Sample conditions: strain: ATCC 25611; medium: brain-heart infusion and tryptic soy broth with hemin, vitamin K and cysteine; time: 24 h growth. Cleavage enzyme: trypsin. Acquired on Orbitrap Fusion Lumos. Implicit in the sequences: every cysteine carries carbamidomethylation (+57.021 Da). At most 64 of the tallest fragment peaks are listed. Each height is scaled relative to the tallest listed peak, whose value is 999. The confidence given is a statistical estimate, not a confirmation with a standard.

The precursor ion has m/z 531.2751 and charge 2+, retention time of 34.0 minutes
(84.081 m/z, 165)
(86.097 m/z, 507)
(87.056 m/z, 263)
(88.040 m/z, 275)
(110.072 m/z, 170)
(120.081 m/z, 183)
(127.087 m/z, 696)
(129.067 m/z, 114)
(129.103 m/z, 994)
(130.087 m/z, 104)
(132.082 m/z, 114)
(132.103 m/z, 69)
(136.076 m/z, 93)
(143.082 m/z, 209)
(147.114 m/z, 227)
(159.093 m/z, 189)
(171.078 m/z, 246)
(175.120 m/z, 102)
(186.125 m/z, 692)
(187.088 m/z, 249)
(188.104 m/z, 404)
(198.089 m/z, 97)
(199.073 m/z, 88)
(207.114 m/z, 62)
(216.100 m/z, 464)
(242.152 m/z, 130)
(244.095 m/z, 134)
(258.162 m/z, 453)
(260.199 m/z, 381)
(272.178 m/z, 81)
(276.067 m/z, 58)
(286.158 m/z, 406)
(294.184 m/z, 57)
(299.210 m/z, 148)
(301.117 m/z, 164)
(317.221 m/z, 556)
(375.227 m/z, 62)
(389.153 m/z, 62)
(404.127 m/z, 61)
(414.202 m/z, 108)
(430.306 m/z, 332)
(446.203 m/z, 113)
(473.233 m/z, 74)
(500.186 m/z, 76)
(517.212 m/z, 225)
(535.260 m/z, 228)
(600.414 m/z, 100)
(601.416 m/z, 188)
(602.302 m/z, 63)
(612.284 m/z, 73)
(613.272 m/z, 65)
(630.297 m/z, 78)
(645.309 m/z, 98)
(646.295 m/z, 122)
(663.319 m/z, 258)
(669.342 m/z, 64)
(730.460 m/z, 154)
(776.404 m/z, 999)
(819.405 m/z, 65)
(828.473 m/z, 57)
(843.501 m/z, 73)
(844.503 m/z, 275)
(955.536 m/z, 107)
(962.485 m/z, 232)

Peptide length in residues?
8 amino acid residues.

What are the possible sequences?
1. VWLQCDIK (confident)

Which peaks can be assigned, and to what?
y1 at 147.114, y2 at 260.199, y3 at 375.227, y4 at 535.260, y5 at 663.319, y6 at 776.404, y7 at 962.485, b2 at 286.158, y1-H2O at 129.103, y1-NH3 at 130.087, y5-H2O at 645.309, y5-NH3 at 646.295, y7-NH3²⁺ at 473.233, a2 at 258.162, int(CDI) at 389.153, int(QCD) at 404.127, int(LQCD) at 517.212, imm K-NH3 at 84.081, imm L/I at 86.097, imm D at 88.040, imm W at 159.093
Likely also present: NTNEGIIGKL, charge 2, m/z 529.80; its peaks: y1 at 132.103, b2 at 216.100, y3 at 317.221, y4 at 430.306, y6 at 600.414, y8 at 843.501